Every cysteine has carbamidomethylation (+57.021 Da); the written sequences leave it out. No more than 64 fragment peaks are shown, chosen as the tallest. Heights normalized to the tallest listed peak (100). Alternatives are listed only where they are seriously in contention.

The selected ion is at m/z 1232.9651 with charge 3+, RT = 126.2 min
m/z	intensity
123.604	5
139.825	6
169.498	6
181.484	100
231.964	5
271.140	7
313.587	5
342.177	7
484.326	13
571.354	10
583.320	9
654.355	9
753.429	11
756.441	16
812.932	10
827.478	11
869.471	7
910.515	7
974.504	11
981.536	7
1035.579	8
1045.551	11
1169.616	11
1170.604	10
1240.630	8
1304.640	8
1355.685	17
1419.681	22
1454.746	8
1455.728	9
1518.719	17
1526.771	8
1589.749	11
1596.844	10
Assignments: y(4) at 484.326, y(5) at 571.354, y(7) at 756.441, y(8) at 827.478, y(9) at 974.504, y(10) at 1045.551, y(13) at 1304.640, y(14) at 1419.681, y(15) at 1518.719, y(16) at 1589.749, b(3) at 271.140, b(4) at 342.177, b(6) at 583.320, b(7) at 654.355, b(8) at 753.429, y(9)-CH4SO at 910.515, y(12)-CH4SO at 1169.616, y(15)-CH4SO at 1454.746
Leading candidate: AQAALQAVNSVQSGNLALAASAAAVDAGMAM[Oxidation]AGQSPVLR, 0.90
Mods: oxidation on M31; Elemental formula: C154H262N48O53S2; Precursor mass error: +0.3 ppm; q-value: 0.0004; Protein match: Polypyrimidine tract-binding protein 1 (PTBP1, P26599); Species: Homo sapiens; Neutral mass: 3695.873 Da; Order not shown by the fragments: A1-A3, L5-Q6, N9-A23, A27-M29, G33-Q34, P36-R39

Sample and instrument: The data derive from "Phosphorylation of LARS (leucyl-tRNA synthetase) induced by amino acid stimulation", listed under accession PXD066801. The sample under study is from Homo sapiens. Conditions of this sample: strain: HEK293T; material: cells; genotype: overexpression of FLAG-tagged LARS; extract: anti-FLAG affinity purification, in-gel digest of LARS band. Digest: trypsin. Acquisition instrument: Orbitrap Eclipse.